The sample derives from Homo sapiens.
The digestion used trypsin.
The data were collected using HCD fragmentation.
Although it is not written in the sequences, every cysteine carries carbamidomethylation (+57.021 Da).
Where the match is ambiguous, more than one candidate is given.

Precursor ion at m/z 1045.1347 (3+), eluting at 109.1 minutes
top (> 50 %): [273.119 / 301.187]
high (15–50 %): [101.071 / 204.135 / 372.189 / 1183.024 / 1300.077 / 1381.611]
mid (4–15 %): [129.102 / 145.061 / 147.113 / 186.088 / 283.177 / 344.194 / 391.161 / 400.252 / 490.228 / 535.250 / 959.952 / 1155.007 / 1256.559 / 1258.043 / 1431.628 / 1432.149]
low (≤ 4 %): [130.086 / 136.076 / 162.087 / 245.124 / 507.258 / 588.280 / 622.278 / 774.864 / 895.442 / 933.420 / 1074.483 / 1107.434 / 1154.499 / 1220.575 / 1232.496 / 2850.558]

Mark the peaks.
m/z 147.113: y1
m/z 204.135: y2
m/z 301.187: y3
m/z 400.252: y4
m/z 933.420: y9
m/z 1220.575: y12
m/z 774.864: y15(2+)
m/z 895.442: y18(2+)
m/z 959.952: y19(2+)
m/z 1074.483: y21(2+)
m/z 1154.499: y22(2+)
m/z 1183.024: y23(2+)
m/z 1256.559: y24(2+)
m/z 1300.077: y25(2+)
m/z 1381.611: y26(2+)
m/z 145.061: b2
m/z 273.119: b3
m/z 372.189: b4
m/z 535.250: b5
m/z 622.278: b6
m/z 129.102: y1-18
m/z 130.086: y1-17
m/z 283.177: y3-18
m/z 245.124: a3
m/z 344.194: a4
m/z 507.258: a5
m/z 186.088: int. GQ
m/z 101.071: Imm-Q
m/z 136.076: Imm-Y

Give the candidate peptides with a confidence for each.
SGQVYSFGCNDEGALGRDTSVEGSEMVPGK (prob. 0.99)

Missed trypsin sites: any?
After R17; 1 in total.

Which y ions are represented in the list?
y1, y2, y3, y4, y9, y12, y15, y18, y19, y21, y22, y23, y24, y25 and y26.

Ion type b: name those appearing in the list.
b2, b3, b4, b5 and b6.